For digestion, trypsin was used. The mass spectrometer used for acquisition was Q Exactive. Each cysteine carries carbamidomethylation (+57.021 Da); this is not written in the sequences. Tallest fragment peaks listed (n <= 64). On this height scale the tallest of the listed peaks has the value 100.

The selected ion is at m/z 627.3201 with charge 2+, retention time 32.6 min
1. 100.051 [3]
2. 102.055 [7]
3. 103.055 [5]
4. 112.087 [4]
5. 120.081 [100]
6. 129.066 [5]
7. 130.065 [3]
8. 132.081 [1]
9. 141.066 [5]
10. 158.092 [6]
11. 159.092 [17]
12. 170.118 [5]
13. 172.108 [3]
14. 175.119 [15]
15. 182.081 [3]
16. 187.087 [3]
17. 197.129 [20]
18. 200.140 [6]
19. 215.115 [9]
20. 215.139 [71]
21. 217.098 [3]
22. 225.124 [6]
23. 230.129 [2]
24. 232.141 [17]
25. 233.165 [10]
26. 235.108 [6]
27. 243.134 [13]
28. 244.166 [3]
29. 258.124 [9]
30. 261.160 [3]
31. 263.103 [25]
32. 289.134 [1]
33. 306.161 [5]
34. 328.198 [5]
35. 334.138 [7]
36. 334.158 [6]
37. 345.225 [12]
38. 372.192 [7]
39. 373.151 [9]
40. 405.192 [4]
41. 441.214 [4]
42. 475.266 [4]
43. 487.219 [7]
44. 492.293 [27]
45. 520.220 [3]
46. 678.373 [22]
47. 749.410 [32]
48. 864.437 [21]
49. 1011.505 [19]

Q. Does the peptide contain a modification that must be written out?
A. None to report.

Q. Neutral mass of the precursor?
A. That works out to 1252.626 Da: (m/z − 1.00728) × 2.

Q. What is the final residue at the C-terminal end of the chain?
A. R, arginine.

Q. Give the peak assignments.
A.
- y1, 175.119
- y2, 232.141
- y3, 345.225
- y4, 492.293
- y5, 678.373
- y6, 749.410
- y7, 864.437
- y8, 1011.505
- b2, 243.134
- y1-NH3, 158.092
- y2-NH3, 215.115
- y3-NH3, 328.198
- y4-NH3, 475.266
- b2-H2O, 225.124
- b3-H2O, 372.192
- b4-H2O, 487.219
- a1, 102.055
- a2, 215.139
- int. AW-CO, 230.129
- int. LF-CO, 233.165
- int. FD-CO, 235.108
- int. AW, 258.124
- int. LF, 261.160
- int. FD, 263.103
- int. WF-CO, 306.161
- int. FDA, 334.138
- int. WF, 334.158
- int. DAW, 373.151
- int. AWF, 405.192
- int. FDAW, 520.220
- imm R-NH3, 112.087
- imm F, 120.081
- imm W, 159.092

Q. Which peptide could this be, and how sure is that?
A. ELFDAWFIGR
Confidence: 99%

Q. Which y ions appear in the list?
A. y1, y2, y3, y4, y5, y6, y7 and y8.